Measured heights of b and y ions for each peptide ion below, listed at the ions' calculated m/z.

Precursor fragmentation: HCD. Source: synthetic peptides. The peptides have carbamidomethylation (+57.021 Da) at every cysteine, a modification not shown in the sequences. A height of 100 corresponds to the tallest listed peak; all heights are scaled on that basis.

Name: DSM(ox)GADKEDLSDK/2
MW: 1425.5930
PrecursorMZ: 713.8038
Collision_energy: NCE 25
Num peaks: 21
147.113 24 y1+
262.140 16 y2+
349.172 18 y3+
350.102 7 b3+
407.123 5 b4+
462.256 38 y4+
478.160 9 b5+
539.257 4 y10++
577.283 8 y5+
593.187 13 b6+
612.774 38 y11++
656.290 100 y12++
706.325 8 y6+
834.420 17 y7+
850.325 6 b8+
949.447 24 y8+
965.352 26 b9+
1020.484 6 y9+
1077.506 31 y10+
1165.468 7 b11+
1280.495 22 b12+

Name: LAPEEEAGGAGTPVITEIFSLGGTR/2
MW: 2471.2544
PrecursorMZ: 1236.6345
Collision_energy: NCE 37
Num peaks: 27
175.119 15 y1+
185.128 4 b2+
276.167 4 y2+
282.181 2 b3+
333.188 7 y3+
390.210 34 y4+
503.294 14 y5+
590.326 28 y6+
669.309 7 b6+
737.394 32 y7+
740.346 3 b7+
797.368 2 b8+
850.478 27 y8+
854.389 4 b9+
925.426 1 b10+
979.521 14 y9+
1080.568 35 y10+
1193.652 21 y11+
1292.721 4 y12+
1389.774 100 y13+
1490.821 10 y14+
1547.843 38 y15+
1618.880 12 y16+
1675.901 13 y17+
1732.923 28 y18+
1803.960 15 y19+
1933.003 4 y20+

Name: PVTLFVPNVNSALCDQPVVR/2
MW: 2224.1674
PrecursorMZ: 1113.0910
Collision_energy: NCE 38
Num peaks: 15
175.119 21 y1+
197.128 51 b2+
274.187 7 y2+
298.176 93 b3+
411.260 43 b4+
470.309 21 y4+
558.329 22 b5+
598.367 91 y5+
873.425 6 y7+
986.509 6 y8+
1057.546 5 y9+
1144.578 8 y10+
1258.621 20 y11+
1568.785 100 y14+
1667.853 12 y15+

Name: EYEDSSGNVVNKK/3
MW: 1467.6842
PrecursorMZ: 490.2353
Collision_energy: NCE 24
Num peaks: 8
147.113 6 y1+
379.730 7 y7++
423.246 17 y8++
466.762 40 y9++
488.319 7 y4+
524.275 100 y10++
588.796 96 y11++
670.328 6 y12++